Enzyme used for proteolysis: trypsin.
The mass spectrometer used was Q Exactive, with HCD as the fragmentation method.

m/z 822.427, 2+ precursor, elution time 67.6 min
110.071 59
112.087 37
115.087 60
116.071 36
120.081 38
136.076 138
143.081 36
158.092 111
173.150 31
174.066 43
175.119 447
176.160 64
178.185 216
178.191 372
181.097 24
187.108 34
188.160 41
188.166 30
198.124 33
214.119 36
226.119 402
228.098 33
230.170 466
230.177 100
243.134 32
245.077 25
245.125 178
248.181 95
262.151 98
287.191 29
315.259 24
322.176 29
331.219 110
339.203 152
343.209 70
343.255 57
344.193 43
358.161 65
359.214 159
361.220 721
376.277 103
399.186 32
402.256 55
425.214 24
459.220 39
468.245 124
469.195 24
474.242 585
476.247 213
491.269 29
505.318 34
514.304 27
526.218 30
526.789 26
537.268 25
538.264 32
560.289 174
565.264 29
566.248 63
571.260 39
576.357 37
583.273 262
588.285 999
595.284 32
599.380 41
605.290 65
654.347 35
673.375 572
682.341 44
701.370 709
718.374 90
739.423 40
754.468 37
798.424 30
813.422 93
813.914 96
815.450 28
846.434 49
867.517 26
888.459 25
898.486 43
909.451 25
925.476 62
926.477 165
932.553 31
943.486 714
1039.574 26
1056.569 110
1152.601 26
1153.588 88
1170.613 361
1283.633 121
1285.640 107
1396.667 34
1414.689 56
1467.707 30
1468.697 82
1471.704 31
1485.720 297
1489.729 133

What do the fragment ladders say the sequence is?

The precursor m/z of 822.427 at charge 2+ translates to a neutral mass of 1642.839 Da.

The y series goes from the C-terminus, and its starting value is water plus a proton (19.018):
y1 175.119: +156.101 = R
y2 262.151: +87.032 = S
y3 361.220: +99.069 = V
y4 476.247: +115.027 = D
y5 605.290: +129.043 = E
y6 718.374: +113.084 = L/I
y7 846.434: +128.060 = Q
y8 943.486: +97.052 = P
y9 1056.569: +113.083 = L/I
y10 1170.613: +114.044 = N
y11 1285.640: +115.027 = D
Spacing between the final y ion and MH+: 358.21 = E with the terminal +229.16

b series, N-terminal end first, starting from the mass of a proton (1.007):
b1 359.214: +358.207 = E with the terminal +229.16
b2 474.242: +115.028 = D
b3 588.285: +114.043 = N
b4 701.370: +113.085 = L/I
b5 798.424: +97.054 = P
b6 926.477: +128.053 = Q
b(n) 1283.633: +357.156 = a gap of unknown composition
Last b ion to whole peptide (MH+, less water): 342.20 = a gap of unknown composition

Spectrum assigned to (tmt)-EDNIPQLEDVSR (calc. 1642.837 Da). The mass differences alone cannot distinguish L from I.

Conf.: 99%
Fragment matches: 112.087 = imm R-NH3, 158.092 = y1-NH3+, 175.119 = y1+, 187.108 = VS internal, 198.124 = PQ-CO internal, 226.119 = PQ internal, 230.170 = tag ion, 243.134 = LE internal, 245.077 = ED internal, 245.125 = y2-NH3+, 262.151 = y2+, 331.219 = a1+, 339.203 = IPQ internal, 343.209 = y3-H2O+, 344.193 = y3-NH3+, 358.161 = LED internal, 359.214 = b1+, 361.220 = y3+, 459.220 = y4-NH3+, 468.245 = PQLE internal, 474.242 = b2+, 476.247 = y4+, 560.289 = a3+, 571.260 = b3-NH3+, 583.273 = PQLED internal, 588.285 = b3+, 605.290 = y5+, 673.375 = a4+, 682.341 = PQLEDV internal, 701.370 = b4+, 718.374 = y6+, 798.424 = b5+, 813.422 = parent-H2O++, 813.914 = parent-NH3++, 846.434 = y7+, 898.486 = a6+, 909.451 = b6-NH3+, 925.476 = y8-H2O+, 926.477 = b6+, 943.486 = y8+, 1056.569 = y9+, 1152.601 = y10-H2O+, 1153.588 = y10-NH3+, 1170.613 = y10+, 1283.633 = b9+, 1285.640 = y11+